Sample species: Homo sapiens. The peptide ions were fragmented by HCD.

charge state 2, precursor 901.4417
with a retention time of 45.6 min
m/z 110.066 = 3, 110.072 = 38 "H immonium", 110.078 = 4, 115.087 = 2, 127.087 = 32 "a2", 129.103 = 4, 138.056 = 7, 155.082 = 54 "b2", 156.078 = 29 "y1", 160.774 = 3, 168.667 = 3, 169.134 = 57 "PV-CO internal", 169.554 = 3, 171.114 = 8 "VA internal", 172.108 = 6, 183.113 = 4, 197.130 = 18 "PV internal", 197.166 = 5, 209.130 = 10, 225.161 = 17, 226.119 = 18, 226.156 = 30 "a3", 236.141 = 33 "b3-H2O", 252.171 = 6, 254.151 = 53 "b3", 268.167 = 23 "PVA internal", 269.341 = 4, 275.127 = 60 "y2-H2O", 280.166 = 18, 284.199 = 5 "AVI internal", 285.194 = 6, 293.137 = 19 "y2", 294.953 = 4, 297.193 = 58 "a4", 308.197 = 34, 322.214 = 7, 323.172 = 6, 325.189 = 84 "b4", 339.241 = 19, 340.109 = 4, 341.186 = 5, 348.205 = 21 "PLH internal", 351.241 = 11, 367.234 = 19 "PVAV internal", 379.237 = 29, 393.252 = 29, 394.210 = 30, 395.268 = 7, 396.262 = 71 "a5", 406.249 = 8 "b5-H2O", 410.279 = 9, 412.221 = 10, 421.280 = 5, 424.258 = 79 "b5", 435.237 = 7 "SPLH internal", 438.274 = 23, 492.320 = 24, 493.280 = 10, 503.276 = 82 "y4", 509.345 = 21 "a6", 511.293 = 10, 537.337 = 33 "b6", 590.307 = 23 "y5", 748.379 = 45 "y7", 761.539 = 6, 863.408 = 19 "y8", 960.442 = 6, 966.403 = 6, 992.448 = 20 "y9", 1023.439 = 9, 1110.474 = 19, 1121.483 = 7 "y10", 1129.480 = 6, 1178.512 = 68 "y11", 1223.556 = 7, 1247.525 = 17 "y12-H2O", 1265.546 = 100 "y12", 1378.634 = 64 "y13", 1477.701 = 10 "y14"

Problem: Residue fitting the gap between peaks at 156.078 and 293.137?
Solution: A residue mass of 137.059, that of histidine (H), matches the observed gap of 137.059.

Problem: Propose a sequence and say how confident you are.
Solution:
* GPVAVISGEEDSASPLHH (99%)

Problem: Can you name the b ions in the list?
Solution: b2, b3, b4, b5 and b6.

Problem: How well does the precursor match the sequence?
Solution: Referenced to the computed m/z of 901.4394, the error is +2.6 ppm.

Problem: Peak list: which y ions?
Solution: y1, y2, y4, y5, y7, y8, y9, y10, y11, y12, y13 and y14.

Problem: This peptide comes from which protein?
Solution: NT-3 growth factor receptor (NTRK3, Q16288), residues 466 to 483.